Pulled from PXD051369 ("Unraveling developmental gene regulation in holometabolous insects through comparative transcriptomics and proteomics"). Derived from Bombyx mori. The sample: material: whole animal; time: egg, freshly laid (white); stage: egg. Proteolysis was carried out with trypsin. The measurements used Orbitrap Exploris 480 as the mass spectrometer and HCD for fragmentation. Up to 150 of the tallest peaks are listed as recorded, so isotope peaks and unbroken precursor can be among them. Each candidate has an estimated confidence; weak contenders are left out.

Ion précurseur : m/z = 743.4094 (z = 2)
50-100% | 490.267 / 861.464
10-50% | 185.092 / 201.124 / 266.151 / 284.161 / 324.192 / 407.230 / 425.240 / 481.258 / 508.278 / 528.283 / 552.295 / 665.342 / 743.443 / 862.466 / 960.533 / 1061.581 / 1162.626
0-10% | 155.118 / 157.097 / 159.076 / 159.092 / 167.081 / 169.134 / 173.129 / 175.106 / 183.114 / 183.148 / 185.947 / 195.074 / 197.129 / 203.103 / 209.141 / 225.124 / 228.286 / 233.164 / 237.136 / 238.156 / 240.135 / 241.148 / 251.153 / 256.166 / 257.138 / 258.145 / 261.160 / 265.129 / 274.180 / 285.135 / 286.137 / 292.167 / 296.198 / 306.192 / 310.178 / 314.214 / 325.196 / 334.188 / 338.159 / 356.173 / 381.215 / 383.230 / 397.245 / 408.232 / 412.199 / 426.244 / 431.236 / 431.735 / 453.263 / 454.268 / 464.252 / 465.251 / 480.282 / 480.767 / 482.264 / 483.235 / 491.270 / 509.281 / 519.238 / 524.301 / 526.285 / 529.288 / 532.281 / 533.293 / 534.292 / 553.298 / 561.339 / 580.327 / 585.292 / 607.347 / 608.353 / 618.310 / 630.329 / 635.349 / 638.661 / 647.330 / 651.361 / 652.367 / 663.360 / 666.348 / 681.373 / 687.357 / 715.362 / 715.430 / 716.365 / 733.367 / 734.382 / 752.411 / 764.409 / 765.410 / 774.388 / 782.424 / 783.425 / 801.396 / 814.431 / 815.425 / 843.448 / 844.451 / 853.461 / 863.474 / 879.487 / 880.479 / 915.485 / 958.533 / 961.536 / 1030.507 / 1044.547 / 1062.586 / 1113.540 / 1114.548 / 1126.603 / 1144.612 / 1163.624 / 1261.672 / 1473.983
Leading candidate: [-17.0265]-QIVTTVPVHFAYK, secure
Modified residues: cyclisation to pyroglutamate on the N-terminus
Theoretical neutral mass: 1484.8028 Da
Precursor mass error: +1.0 ppm
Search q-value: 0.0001
Order not fixed by the main ion series: Q1-I2, Y12-K13
Fragment matches: internal VT-CO 173.129 | internal VT-H2O 183.114 | internal TT-H2O 185.092 | a_2 197.129 | internal VT 201.124 | internal TT 203.103 | internal VH-CO 209.141 | b_2 225.124 | internal VH 237.136 | internal HF-CO 257.138 | internal HF 285.135 | internal HF isotope 286.137 | y_2-H2O 292.167 | a_3 296.198 | y_2 310.178 | b_3 324.192 | b_3 isotope 325.196 | internal PVH 334.188 | internal HFA 356.173 | y_3 381.215 | a_4 397.245 | b_4-H2O 407.230 | b_4-H2O isotope 408.232 | b_4 425.240 | b_4 isotope 426.244 | y_7++ 431.236 | y_7++ isotope 431.735 | y_8++ 480.767 | internal PVHF 481.258 | internal PVHF isotope 482.264 | b_5-H2O 508.278 | b_5-H2O isotope 509.281 | internal HFAY 519.238 | b_5 526.285 | y_4 528.283 | y_4 isotope 529.288 | internal PVHFA 552.295 | internal PVHFA isotope 553.298 | b_6-H2O 607.347 | b_6-H2O isotope 608.353 | y_5 665.342 | y_5 isotope 666.348 | internal PVHFAY 715.362 | internal PVHFAY isotope 716.365 | y_6 764.409 | y_6 isotope 765.410 | y_7 861.464 | y_7 isotope 862.466 | y_7 2nd isotope 863.474 | b_9 958.533 | y_8 960.533 | y_8 isotope 961.536 | y_9-NH3 1044.547 | y_9 1061.581 | y_9 isotope 1062.586 | y_10-H2O 1144.612 | y_10 1162.626 | y_10 isotope 1163.624